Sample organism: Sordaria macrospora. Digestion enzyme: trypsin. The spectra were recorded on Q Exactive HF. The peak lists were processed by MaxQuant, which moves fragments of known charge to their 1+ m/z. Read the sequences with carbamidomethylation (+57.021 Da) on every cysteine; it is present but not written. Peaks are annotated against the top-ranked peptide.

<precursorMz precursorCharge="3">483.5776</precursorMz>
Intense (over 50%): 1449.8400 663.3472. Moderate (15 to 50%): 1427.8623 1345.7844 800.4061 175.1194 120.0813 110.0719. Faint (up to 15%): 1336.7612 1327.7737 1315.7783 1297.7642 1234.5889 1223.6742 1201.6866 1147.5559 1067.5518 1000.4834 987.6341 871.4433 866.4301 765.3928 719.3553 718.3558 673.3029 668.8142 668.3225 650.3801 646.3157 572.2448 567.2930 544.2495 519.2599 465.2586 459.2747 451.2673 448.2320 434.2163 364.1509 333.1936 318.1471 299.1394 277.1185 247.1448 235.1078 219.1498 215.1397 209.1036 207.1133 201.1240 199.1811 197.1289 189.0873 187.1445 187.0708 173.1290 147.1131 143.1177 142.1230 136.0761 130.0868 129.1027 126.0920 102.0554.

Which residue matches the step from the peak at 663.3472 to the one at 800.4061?
Between the peaks lies a gap of 137.0589, matching histidine (H), for which the residue mass is 137.0589.

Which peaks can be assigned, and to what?
- immonium E, 102.0554
- immonium H, 110.0719
- immonium F, 120.0813
- immonium Y, 136.0761
- y1, 175.1194
- a2, 187.1445
- b2-H2O, 197.1289
- b2, 215.1397
- SFE internal, 364.1509
- y3, 451.2673
- y5-NH3, 646.3157
- y5, 663.3472
- y11++, 668.3225
- y6, 800.4061
- y7, 871.4433
- y8, 1000.4834
- y9, 1147.5559
- y10, 1234.5889

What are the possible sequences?
ITSFEAHPDYIR, 99%

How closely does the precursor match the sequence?
Referenced to the computed m/z of 483.5771, the error is +1.0 ppm.

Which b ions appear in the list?
b2.